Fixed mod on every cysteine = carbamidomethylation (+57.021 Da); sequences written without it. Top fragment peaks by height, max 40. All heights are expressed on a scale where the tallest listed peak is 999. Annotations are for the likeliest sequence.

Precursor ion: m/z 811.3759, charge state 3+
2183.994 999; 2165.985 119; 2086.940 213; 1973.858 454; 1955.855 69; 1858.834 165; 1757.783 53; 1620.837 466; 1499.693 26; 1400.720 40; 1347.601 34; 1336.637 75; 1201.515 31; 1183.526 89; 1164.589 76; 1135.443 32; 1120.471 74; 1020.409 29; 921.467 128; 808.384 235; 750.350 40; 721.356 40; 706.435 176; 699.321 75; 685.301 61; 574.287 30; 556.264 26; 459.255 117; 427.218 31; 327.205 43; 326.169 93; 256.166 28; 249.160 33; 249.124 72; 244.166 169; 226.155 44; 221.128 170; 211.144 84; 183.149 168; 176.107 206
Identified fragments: 244.166 [y2 +PK] | 721.356 [y6] | 808.384 [y7 +S] | 921.467 [y8 +I] | 1164.589 [y10 +DK] | 1336.637 [y12 +GD] | 1499.693 [y13 +Y] | 750.350 [y13²⁺] | 1757.783 [y15 +EE] | 2086.940 [y18 +LDT] | 2183.994 [y19 +P] | 249.124 [b2 +FT] | 459.255 [b4 +PL] | 574.287 [b5 +D] | 1858.834 [b16] | 1973.858 [b17 +D] | 226.155 [y2-H2O] | 2165.985 [y19-H2O] | 1955.855 [b17-H2O] | 221.128 [a2] | 183.149 [PL-CO internal] | 211.144 [PL internal] | 326.169 [PLD internal] | 427.218 [TPLD internal] | 556.264 [PLDTE internal] | 685.301 [PLDTEE internal]
Proposed sequence: FTPLDTEEYGDDKISFDSQPK [0.99]
PTMs: none
Mass error: -0.3 ppm
Share of listed intensity explained: 73%
Bonds covered: 14 of 20
Protein match: Actin-interacting protein 1 (NEMVEDRAFT_v1g164461, A7RZB4)
Stretches of unproven order: F1-T2, G10-D11, D12-K13, S18-Q19, P20-K21

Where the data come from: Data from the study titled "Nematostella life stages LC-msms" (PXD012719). The analysed material came from Nematostella vectensis. Proteins were proteolysed with trypsin. Instrument for these spectra: Q Exactive. These are deconvoluted peaks, so an ion of higher charge, the precursor included, can appear at its 1+ m/z.